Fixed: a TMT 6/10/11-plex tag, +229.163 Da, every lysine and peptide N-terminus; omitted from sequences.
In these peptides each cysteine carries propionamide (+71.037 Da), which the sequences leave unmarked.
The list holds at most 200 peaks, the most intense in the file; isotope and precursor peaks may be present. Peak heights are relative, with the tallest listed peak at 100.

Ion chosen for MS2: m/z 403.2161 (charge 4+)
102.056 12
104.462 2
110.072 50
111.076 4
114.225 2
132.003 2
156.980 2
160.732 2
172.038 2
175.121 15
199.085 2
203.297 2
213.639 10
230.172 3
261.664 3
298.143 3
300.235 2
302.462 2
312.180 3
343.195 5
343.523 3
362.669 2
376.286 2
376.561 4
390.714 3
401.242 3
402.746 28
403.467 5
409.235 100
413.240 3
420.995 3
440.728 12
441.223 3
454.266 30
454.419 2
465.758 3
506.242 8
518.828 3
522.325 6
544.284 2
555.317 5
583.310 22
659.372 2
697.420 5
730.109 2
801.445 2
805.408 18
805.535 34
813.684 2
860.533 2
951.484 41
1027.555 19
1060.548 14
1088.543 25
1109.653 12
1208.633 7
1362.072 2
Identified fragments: 102.056 = E immonium, 110.072 = H immonium, 111.076 = H immonium iso1, 175.121 = y1, 230.172 = tag ion, 261.664 = y4^2+, 298.143 = int. PEA, 312.180 = y2, 409.235 = y3, 440.728 = b6^2+, 454.266 = b2, 465.758 = y8^2+, 506.242 = int. PEAAH, 522.325 = y4, 555.317 = a3, 583.310 = b3, 951.484 = b7, 1027.555 = y9, 1060.548 = a8, 1088.543 = b8
Sequences that fit:
1. SHEPEAAHIPHR (0.99)
Mods: only the fixed ones
Precursor error: +1.8 ppm
Intensity explained: 67%
Bond coverage: 9 of 11
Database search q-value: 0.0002
Protein's organism: Mus musculus
Observed mass: 1608.835 Da

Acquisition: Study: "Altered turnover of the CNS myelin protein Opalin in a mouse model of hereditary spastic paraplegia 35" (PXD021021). The sample under study is from Mus musculus. The sample: material: brain myelin; mixed conditions: wild type and FA2H knockout at 6, 13 and 17 months. Proteins were subjected to digestion with trypsin. For these measurements the instrument was LTQ Orbitrap Velos. Charge deconvolution was applied to those fragments whose charge was readable.